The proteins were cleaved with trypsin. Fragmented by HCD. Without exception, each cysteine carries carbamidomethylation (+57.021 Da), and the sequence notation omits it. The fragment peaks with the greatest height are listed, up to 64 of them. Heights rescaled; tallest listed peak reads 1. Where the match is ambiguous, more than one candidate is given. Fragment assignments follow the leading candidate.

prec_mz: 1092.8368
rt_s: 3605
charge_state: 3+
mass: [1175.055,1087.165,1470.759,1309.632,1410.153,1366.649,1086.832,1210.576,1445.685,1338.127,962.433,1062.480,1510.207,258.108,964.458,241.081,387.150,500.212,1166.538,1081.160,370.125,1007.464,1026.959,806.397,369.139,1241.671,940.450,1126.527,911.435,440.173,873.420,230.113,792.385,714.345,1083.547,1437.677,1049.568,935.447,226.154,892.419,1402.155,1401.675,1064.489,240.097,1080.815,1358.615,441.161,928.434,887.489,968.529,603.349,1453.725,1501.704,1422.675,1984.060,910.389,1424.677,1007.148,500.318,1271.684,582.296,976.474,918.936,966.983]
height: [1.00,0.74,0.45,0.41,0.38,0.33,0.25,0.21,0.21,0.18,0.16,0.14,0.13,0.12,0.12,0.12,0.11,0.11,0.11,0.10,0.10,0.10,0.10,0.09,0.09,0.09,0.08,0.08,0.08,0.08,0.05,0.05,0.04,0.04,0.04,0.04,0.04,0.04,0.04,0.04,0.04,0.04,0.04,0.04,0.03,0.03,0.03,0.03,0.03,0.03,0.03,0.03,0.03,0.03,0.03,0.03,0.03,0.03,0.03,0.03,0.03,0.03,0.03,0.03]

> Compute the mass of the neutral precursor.
Using (m/z − 1.00728) × 3, the mass is 3275.489 Da.

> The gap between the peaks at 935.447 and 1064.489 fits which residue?
Observed 129.042, residue mass 129.043, matched to glutamate (E).

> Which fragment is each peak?
* 806.397 = y7+
* 935.447 = y8+ +E
* 1064.489 = y9+ +E
* 1422.675 = y13+
* 918.936 = y18++
* 962.433 = y19++ +S
* 1026.959 = y20++ +E
* 1062.480 = y21++ +A
* 1126.527 = y22++ +K
* 1175.055 = y23++ +P
* 1210.576 = y24++ +A
* 1309.632 = y26++ +PT
* 1338.127 = y27++ +G
* 1366.649 = y28++ +G
* 1410.153 = y29++ +S
* 1445.685 = y30++ +A
* 1510.207 = y31++ +E
* 258.108 = b2+ +QE
* 387.150 = b3+ +E
* 1358.615 = b28++
* 1166.538 = y23-NH3++
* 1401.675 = y29-NH3++
* 1501.704 = y31-NH3++
* 240.097 = b2-H2O+
* 241.081 = b2-NH3+
* 369.139 = b3-H2O+
* 370.125 = b3-NH3+
* 440.173 = b4-H2O+
* 441.161 = b4-NH3+
* 910.389 = b10-H2O+
* 230.113 = a2+
* 1086.832 = prec-H2O+++
* 1087.165 = prec-NH3+++
* 226.154 = internal PK

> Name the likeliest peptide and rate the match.
QEEASGGPTAPKAESGRSGGGGLMEEMNAMLAR
Confidence in the match: 99%

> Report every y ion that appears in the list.
y7, y8, y9, y13, y18, y19, y20, y21, y22, y23, y24, y26, y27, y28, y29, y30 and y31.

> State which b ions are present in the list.
b2, b3 and b28.